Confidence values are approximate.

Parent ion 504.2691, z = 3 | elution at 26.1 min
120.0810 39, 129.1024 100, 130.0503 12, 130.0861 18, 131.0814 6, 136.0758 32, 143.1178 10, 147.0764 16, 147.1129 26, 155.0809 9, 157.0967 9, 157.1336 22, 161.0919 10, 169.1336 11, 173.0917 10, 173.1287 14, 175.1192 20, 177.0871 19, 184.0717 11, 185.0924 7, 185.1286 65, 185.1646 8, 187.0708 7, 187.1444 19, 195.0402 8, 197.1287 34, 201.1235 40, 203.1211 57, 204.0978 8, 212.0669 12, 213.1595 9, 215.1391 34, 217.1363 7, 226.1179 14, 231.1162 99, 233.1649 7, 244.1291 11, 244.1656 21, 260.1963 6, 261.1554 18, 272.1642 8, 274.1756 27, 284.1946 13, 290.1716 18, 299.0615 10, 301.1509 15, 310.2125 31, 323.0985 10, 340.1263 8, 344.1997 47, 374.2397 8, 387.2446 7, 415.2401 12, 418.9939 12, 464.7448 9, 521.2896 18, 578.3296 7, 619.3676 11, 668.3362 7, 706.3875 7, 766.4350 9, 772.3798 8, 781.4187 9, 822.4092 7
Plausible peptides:
#1 NNQLLRPDADLNK 0.90
Modified residues: none; Elemental formula: C63H107N21O22; Error: -3.0 ppm; Intensity explained: 20%; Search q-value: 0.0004; Protein's organism: Mus musculus; Peptide ends: one end was not made by the enzyme; Order not shown by the fragments: N1-L4, P7-D10
Fragment assignments: 129.1024 [y_1-H2O], 130.0861 [y_1-NH3], 131.0814 [y_2²⁺], 147.1129 [y_1], 212.0669 [b_2-NH3], 244.1291 [y_2-NH3], 261.1554 [y_2], 340.1263 [b_3-NH3], 374.2397 [y_3], 464.7448 [y_8²⁺], 521.2896 [y_9²⁺], 772.3798 [y_7]

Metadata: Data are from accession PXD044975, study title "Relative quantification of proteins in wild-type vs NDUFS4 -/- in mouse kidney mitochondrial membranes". The sample is from Mus musculus. Recorded for this sample: material: kidney mitochondrial membranes; genotype: wild type; health: healthy; time: age 4-5 weeks. Enzyme: trypsin. The instrument in this experiment was Q Exactive HF; ions were fragmented by HCD.